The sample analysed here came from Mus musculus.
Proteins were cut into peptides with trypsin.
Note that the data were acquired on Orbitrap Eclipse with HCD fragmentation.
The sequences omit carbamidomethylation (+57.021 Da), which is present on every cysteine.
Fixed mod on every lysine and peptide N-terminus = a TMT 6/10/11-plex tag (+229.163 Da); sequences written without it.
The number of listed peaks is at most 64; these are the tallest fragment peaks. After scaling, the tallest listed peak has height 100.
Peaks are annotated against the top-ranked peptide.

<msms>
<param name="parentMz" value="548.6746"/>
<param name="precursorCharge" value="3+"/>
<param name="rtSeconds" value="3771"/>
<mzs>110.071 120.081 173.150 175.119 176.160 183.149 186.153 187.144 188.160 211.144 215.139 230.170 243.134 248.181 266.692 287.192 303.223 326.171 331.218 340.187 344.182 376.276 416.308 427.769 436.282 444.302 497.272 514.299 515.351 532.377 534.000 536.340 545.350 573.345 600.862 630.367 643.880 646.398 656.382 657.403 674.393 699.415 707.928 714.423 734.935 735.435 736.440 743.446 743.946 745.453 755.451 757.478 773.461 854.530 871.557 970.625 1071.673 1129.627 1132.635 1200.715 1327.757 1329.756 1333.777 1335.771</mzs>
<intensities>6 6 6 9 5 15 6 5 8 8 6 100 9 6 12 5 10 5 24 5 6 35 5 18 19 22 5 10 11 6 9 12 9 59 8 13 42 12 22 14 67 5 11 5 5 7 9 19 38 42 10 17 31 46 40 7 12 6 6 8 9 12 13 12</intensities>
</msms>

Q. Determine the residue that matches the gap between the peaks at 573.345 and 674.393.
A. The separation is 101.048, consistent with threonine (T) at residue mass 101.048.

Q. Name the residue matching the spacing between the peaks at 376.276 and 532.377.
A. Measured gap 156.101 versus residue mass 156.101: a match to arginine (R).

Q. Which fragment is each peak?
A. {"376.276": "y1", "532.377": "y2", "266.692": "y2++", "871.557": "y5", "436.282": "y5++", "970.625": "y6", "1071.673": "y7", "536.340": "y7++", "1200.715": "y8", "600.862": "y8++", "657.403": "y9++", "331.218": "b1", "444.302": "b2", "573.345": "b3", "674.393": "b4", "773.461": "b5", "515.351": "y2-NH3", "757.478": "y4-NH3", "854.530": "y5-NH3", "427.769": "y5-NH3++", "656.382": "b4-H2O", "755.451": "b5-H2O", "303.223": "a1", "416.308": "a2", "545.350": "a3", "646.398": "a4", "183.149": "PL-CO internal", "211.144": "PL internal", "215.139": "LE-CO internal", "243.134": "LE internal", "326.171": "LET-H2O internal", "340.187": "PLE internal", "344.182": "LET internal", "230.170": "cleaved tag"}

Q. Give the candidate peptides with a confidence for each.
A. TLETVPLERK - secure

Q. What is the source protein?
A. Heterogeneous nuclear ribonucleoproteins A2/B1 (Hnrnpa2b1, O88569), residues 4 to 13.

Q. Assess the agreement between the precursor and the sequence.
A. Error -0.2 ppm vs. calculated m/z 548.6747.